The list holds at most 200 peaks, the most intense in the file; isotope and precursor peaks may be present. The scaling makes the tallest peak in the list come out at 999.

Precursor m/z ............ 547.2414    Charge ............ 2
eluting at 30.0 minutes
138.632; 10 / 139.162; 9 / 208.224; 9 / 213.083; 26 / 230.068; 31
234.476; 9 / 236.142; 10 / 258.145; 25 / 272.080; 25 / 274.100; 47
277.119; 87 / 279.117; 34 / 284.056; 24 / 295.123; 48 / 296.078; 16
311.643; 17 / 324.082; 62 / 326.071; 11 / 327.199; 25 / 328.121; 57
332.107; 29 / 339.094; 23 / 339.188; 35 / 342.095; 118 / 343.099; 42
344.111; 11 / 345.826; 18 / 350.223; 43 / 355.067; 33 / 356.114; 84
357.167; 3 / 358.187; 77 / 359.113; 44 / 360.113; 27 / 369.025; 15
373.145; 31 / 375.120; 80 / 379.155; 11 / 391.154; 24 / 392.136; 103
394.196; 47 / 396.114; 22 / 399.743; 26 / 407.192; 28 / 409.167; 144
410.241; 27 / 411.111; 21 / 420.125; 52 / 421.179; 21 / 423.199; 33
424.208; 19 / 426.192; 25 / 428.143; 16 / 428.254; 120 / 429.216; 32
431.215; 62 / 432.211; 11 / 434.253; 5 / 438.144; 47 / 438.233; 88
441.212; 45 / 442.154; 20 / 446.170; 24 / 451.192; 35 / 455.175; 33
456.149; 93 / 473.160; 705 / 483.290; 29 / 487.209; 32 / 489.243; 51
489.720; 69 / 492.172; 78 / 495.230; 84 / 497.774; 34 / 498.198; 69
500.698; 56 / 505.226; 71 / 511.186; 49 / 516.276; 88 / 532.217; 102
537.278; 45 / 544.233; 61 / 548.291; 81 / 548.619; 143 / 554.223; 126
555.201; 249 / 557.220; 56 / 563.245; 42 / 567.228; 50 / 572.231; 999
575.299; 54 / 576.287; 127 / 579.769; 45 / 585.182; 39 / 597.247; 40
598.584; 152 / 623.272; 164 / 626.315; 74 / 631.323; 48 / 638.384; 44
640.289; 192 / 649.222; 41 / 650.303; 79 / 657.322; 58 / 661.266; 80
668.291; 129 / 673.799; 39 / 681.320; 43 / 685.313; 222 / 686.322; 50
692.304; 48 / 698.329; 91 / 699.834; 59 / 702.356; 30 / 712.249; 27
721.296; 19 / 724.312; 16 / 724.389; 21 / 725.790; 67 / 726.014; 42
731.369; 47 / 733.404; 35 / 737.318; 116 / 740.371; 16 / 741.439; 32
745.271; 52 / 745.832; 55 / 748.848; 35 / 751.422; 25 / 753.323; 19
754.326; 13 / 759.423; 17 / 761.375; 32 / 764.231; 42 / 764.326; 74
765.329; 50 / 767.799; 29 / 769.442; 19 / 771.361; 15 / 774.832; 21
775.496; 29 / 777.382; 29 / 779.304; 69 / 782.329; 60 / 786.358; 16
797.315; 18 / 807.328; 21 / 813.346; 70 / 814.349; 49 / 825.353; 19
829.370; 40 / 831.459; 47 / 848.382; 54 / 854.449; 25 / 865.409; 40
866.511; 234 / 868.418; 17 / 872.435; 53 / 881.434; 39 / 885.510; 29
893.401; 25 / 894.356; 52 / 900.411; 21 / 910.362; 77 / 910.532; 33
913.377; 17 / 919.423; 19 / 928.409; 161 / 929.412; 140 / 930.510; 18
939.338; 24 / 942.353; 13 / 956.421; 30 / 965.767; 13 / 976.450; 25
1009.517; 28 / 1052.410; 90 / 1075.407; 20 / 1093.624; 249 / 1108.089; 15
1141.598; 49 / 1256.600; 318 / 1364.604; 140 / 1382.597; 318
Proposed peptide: DNENVINEF
Confidence in the match: 0.99
Mods: none
Chemical formula: C46H68N12O19
Precursor mass error: -3.8 ppm
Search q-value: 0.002
Observed mass: 1092.468 Da
Specificity: one end was not made by the enzyme
Residues whose order the peaks leave open: D1-E3
Interpreted peaks:
277.119  y2-H2O
295.123  y2
327.199  int NVI
342.095  b3-NH3
343.099  b3-NH3 M+1
359.113  b3
391.154  y3-H2O
392.136  y3-NH3
409.167  y3
473.160  b4
505.226  y4-NH3
544.233  a5
554.223  b5-H2O
555.201  b5-NH3
572.231  b5
668.291  b6-NH3
685.313  b6
686.322  b6 M+1
782.329  b7-NH3
928.409  b8
929.412  b8 M+1

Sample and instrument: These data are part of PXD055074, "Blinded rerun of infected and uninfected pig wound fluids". Sample from Sus scrofa domesticus. Sample conditions: material: wound fluid from dressing; time: 24 hours post infection (day 1); extract: endogenous peptides (30 kDa filtrate). Proteins were cut into peptides with trypsin. Which instrument? timsTOF HT.